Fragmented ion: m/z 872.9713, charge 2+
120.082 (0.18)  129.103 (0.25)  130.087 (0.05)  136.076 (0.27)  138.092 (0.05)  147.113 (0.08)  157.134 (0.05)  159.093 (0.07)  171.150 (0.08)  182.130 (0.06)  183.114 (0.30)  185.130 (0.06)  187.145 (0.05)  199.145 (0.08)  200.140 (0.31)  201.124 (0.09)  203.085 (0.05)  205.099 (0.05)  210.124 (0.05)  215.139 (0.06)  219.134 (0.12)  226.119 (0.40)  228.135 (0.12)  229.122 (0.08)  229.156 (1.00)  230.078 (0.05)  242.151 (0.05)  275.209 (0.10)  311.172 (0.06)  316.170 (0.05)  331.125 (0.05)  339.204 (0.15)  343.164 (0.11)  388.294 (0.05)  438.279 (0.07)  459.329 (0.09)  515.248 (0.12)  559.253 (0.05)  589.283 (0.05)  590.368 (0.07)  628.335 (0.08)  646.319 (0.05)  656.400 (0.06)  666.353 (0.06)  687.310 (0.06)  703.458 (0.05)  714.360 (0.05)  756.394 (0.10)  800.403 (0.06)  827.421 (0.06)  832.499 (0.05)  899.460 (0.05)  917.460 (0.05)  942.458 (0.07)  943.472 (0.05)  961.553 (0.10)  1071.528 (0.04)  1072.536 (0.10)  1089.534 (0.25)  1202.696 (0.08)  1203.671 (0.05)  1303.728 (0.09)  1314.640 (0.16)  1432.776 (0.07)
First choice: ALSNEIQADFPQIVVT
Assignment confidence: 0.99
Modified residues: none; Calculated monoisotopic mass: 1743.9043 Da; Precursor mass error: +13.6 ppm; Matched intensity: 24%; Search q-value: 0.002; Termini: one end was not made by the enzyme
Peak annotations: 219.134 = y2; 656.400 = y6; 185.130 = b2; 515.248 = b5; 628.335 = b6; 756.394 = b7; 827.421 = b8; 942.458 = b9; 1089.534 = b10; 1314.640 = b12; 201.124 = y2-H2O; 1071.528 = b10-H2O; 157.134 = a2; 331.125 = internal SNE; 339.204 = internal PQI; 120.082 = imm F

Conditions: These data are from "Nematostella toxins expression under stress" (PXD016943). The analysed material came from Nematostella vectensis. Recorded for this sample: material: whole polyps (3 females pooled); strain: North Carolina population; treatment: control (20 °C, normal conditions). Protease for the digest: trypsin. Acquisition details: instrument Q Exactive, fragmentation HCD.